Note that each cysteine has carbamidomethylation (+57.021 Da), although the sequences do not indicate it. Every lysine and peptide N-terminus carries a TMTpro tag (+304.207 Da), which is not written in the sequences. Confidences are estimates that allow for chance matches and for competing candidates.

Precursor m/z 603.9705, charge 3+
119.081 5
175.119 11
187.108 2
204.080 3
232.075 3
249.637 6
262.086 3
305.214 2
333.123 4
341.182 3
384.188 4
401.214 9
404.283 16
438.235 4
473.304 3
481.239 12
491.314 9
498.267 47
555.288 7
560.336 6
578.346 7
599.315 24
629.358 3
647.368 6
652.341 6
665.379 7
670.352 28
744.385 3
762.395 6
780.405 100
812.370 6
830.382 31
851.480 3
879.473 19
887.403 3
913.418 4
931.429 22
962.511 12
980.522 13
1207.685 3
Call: VSSSDVTCATPPER (0.99)
PTMs: only the fixed ones; Elemental formula: C68[13C]7H125N19[15N]2O28S; Error: -0.1 ppm; Matched intensity: 93%; Bonds covered: 12 of 13; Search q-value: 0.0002; Protein: Reticulon-4 receptor-like 2 (Rtn4rl2, Q80WD1); Residues: 281-294; Measured neutral mass: 1808.890 Da; Residues whose order the peaks leave open: P12-E13
Fragment matches: 175.119 [y1 +R], 401.214 [y3 +PE], 498.267 [y4 +P], 249.637 [y4++], 599.315 [y5 +T], 670.352 [y6 +A], 830.382 [y7 +C], 931.429 [y8 +T], 404.283 [b1 +V], 491.314 [b2 +S], 578.346 [b3 +S], 665.379 [b4 +S], 780.405 [b5 +D], 879.473 [b6 +V], 980.522 [b7 +T], 384.188 [y3-NH3], 481.239 [y4-NH3], 652.341 [y6-H2O], 812.370 [y7-H2O], 913.418 [y8-H2O], 473.304 [b2-H2O], 560.336 [b3-H2O], 647.368 [b4-H2O], 762.395 [b5-H2O], 962.511 [b7-H2O], 851.480 [a6], 204.080 [int CA-CO], 232.075 [int CA], 262.086 [int TC], 333.123 [int TCA], 305.214 [whole tag]

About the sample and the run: Origin (species): Rattus norvegicus. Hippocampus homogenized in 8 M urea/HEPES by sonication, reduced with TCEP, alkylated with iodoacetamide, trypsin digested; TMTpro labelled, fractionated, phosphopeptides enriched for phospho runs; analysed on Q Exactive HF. Conditions of this sample: material: hippocampus; time: aged (70 weeks old at start); tmt mix: ethanol gavage and water gavage rats; fraction: 14. Cleavage enzyme: trypsin. Acquired on Q Exactive HF.